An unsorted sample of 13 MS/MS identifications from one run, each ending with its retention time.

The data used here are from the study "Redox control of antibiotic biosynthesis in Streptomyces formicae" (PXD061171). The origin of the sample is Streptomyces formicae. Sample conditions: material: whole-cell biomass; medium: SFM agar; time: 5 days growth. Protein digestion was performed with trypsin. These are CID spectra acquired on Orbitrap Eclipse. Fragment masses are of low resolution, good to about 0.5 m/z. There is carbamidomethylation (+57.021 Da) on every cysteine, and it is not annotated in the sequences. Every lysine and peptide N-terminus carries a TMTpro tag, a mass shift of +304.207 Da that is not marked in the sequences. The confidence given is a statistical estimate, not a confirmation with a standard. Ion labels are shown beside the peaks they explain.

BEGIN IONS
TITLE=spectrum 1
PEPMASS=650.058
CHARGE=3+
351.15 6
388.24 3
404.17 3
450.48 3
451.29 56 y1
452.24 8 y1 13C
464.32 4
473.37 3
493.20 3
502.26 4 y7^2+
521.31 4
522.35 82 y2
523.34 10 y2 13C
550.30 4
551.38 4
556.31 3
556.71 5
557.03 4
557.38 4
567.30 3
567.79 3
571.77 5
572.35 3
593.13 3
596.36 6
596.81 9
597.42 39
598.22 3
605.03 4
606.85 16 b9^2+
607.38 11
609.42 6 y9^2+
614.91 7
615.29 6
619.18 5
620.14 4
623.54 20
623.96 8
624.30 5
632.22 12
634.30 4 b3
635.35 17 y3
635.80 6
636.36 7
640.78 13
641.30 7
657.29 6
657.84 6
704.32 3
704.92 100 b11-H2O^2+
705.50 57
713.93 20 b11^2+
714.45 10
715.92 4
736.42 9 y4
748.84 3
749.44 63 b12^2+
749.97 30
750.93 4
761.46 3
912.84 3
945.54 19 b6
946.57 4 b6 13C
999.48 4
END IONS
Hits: {"EEAPTLPAVTLAK": 0.99}
RT (min): 78.7

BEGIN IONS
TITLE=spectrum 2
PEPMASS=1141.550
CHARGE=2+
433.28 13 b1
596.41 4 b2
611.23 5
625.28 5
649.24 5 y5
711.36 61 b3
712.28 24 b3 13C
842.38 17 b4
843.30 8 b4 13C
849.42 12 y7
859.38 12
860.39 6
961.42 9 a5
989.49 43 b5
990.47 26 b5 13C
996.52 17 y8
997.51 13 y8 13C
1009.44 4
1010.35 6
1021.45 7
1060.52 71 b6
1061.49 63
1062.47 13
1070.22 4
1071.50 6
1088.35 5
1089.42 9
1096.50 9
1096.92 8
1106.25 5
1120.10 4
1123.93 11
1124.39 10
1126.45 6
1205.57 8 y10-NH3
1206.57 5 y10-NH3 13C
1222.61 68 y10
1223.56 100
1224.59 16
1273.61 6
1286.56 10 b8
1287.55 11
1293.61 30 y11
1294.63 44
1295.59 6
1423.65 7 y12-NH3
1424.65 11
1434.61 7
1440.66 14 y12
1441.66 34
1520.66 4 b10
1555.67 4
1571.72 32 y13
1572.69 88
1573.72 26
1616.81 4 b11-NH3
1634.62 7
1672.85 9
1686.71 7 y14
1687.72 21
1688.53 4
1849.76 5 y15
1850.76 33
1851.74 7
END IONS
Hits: {"QYDMFAPEFSLSCLNR": 0.99}
RT (min): 94.1

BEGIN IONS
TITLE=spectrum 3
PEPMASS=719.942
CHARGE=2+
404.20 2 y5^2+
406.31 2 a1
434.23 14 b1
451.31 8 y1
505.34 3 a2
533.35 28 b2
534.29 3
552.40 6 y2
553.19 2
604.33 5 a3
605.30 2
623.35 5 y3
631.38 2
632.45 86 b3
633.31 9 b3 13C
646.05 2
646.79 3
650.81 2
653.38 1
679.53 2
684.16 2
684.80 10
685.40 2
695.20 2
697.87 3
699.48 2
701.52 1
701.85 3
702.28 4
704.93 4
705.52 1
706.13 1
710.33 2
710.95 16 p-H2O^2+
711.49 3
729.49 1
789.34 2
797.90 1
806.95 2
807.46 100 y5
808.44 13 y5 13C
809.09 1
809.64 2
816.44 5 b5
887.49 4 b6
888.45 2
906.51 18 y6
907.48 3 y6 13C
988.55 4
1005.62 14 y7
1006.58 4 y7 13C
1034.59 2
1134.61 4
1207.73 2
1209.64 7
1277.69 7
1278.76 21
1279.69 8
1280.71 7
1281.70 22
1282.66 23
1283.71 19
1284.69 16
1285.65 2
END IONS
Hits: {"EVVPSATK": 0.99}
RT (min): 53.4

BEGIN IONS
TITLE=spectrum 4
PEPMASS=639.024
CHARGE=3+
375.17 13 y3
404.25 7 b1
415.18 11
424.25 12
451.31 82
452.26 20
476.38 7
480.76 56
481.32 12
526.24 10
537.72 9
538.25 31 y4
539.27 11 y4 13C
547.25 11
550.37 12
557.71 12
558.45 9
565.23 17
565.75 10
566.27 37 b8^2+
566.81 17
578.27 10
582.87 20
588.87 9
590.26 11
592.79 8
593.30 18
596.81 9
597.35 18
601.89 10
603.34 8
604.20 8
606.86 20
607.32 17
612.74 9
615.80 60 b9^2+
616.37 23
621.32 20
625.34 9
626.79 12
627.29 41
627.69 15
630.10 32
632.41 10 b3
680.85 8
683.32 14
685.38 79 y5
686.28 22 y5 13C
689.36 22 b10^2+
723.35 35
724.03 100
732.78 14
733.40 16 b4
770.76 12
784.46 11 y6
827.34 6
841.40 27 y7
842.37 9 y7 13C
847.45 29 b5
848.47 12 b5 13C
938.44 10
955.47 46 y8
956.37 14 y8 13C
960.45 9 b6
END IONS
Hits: {"VIDTNLNGVFYSLR": 0.99}
RT (min): 93.5

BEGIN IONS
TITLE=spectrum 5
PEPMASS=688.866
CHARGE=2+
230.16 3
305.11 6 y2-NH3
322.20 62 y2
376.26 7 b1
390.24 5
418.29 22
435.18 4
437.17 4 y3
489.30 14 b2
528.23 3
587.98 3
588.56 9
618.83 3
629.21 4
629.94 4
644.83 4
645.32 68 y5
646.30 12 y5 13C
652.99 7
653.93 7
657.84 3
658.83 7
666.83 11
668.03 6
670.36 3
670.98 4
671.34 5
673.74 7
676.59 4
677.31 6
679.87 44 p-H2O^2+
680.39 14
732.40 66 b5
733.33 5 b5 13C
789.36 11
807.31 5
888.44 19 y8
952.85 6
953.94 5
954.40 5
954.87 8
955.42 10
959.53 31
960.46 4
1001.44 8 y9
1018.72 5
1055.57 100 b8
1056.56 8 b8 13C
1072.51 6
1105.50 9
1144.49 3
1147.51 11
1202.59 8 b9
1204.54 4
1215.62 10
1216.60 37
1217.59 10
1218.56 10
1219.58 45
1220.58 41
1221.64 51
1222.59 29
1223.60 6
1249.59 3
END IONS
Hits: {"ALGADHADFR": 0.99}
RT (min): 49.4

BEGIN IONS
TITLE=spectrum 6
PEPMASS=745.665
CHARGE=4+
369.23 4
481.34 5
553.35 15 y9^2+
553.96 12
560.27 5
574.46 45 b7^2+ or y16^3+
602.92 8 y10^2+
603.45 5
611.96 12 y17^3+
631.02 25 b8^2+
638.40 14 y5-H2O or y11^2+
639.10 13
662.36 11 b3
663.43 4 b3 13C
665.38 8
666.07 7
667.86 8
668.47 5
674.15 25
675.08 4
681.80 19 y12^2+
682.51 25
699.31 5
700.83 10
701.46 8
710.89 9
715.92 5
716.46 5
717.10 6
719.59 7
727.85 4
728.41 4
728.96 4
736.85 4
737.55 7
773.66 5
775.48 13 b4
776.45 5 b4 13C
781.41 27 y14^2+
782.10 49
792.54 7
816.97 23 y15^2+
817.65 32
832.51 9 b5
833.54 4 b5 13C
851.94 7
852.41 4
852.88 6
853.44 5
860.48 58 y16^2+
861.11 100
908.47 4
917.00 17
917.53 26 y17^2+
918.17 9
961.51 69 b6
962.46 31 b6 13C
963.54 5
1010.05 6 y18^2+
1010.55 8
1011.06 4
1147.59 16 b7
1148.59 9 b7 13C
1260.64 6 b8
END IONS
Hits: {"LDELGEWLSAAQSAVPVRPVERPR": 0.99}
RT (min): 99.2

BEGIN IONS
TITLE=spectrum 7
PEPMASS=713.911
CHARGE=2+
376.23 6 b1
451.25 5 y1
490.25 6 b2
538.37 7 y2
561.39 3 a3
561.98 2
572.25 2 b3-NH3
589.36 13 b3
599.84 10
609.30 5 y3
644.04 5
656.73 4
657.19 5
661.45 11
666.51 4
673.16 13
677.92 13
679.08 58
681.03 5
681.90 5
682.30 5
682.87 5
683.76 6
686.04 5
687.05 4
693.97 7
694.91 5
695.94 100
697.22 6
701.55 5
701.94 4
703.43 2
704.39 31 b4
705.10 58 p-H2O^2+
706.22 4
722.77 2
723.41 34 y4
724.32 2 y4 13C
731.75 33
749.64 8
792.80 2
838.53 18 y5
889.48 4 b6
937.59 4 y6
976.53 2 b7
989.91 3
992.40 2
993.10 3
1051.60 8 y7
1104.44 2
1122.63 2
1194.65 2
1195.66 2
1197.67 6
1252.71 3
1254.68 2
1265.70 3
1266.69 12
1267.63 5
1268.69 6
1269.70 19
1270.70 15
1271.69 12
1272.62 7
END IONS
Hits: {"ANVDNASK": 0.99}
RT (min): 41.0

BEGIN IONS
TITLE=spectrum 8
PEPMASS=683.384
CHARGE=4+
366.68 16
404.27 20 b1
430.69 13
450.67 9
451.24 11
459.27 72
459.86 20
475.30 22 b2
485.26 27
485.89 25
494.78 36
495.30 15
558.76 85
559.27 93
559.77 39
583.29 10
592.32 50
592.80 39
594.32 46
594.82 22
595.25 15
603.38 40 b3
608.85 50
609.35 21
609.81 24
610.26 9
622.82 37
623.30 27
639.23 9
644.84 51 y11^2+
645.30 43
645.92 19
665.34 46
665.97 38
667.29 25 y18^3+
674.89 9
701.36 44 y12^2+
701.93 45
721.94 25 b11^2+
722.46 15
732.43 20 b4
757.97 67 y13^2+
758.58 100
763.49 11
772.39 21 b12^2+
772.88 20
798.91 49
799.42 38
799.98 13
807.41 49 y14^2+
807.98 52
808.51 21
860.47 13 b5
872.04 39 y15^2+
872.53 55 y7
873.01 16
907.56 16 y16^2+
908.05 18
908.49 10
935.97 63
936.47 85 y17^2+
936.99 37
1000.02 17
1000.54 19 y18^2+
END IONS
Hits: {"VAQEQGAEVILTAFPRPTLTER": 0.99}
RT (min): 87.3

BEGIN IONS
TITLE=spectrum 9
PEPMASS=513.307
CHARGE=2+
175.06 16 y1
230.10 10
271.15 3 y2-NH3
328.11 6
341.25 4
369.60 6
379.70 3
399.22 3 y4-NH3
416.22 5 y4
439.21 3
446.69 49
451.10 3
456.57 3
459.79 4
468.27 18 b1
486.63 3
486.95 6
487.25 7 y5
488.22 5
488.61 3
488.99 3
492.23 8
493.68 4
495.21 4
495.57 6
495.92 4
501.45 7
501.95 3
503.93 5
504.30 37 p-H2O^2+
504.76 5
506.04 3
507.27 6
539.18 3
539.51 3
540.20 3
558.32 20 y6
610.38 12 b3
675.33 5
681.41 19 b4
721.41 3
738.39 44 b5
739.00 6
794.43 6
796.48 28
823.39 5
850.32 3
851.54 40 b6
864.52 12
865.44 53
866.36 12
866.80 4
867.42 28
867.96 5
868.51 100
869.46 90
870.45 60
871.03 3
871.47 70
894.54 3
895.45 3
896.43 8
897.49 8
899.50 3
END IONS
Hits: {"YAAAGIR": 0.99}
RT (min): 48.4

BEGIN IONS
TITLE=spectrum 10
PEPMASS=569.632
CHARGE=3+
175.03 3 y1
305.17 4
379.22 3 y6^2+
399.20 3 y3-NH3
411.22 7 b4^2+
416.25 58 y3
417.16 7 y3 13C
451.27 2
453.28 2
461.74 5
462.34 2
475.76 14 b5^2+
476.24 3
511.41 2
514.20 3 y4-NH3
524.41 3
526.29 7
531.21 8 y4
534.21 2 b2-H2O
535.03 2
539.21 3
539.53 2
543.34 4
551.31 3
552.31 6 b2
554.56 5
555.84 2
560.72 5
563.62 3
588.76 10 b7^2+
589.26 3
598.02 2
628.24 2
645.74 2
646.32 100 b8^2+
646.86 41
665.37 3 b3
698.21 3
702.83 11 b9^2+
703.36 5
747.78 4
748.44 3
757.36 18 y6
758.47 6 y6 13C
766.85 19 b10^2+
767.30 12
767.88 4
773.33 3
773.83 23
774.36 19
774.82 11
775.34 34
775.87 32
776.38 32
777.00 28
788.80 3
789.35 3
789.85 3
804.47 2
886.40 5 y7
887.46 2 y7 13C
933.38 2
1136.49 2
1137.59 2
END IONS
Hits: {"SCLREPEDIQR": 0.99}
RT (min): 43.8

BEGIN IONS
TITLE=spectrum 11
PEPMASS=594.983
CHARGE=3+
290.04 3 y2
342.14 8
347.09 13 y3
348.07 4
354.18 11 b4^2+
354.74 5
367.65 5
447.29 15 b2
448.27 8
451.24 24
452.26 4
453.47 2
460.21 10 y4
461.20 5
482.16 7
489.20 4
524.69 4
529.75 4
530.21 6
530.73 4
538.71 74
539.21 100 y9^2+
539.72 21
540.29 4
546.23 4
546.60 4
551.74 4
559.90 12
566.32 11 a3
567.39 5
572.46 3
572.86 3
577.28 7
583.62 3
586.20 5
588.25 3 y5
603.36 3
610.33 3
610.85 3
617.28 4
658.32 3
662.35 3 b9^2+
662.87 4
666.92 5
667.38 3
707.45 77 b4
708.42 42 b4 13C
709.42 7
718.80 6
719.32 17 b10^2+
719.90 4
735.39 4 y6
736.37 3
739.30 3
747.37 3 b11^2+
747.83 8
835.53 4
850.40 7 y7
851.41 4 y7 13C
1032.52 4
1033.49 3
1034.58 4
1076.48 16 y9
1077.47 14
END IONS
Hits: {"AAFLPEDFQLGDR": 0.99}
RT (min): 86.4

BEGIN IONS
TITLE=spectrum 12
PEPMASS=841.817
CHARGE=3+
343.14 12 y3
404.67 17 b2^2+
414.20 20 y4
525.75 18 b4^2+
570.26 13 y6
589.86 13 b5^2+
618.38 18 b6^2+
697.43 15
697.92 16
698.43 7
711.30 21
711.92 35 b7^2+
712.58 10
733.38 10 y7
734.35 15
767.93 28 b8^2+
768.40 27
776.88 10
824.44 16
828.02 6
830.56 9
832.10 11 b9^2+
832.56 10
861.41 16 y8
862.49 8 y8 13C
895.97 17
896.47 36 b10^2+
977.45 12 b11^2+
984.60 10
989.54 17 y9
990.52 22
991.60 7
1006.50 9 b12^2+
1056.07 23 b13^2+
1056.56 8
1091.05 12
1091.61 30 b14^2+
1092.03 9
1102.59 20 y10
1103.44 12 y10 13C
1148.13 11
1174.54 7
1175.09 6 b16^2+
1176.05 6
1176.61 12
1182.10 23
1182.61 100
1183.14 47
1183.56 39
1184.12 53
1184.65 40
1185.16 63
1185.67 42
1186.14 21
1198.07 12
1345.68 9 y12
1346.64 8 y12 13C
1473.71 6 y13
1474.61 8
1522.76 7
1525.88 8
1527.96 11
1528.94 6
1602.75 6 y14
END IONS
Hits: {"KALEQGWLQQYGVAPAR": 0.99}
RT (min): 74.4

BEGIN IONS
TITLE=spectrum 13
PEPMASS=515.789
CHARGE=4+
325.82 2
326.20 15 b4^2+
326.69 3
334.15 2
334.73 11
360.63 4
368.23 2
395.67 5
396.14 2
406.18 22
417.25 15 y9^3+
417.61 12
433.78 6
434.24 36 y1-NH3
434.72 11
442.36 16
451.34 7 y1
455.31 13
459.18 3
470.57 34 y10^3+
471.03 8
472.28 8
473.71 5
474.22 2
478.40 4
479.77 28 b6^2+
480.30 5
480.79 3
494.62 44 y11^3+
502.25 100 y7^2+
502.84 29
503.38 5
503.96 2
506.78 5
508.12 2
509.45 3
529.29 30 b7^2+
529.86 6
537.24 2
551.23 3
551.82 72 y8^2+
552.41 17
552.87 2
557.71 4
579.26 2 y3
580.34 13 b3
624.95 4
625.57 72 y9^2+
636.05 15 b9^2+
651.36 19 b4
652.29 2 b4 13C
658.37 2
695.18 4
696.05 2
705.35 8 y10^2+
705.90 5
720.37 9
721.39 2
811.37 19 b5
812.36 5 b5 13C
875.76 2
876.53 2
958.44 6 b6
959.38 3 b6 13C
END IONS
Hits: {"AGFACFVGRPNAGK": 0.99}
RT (min): 65.4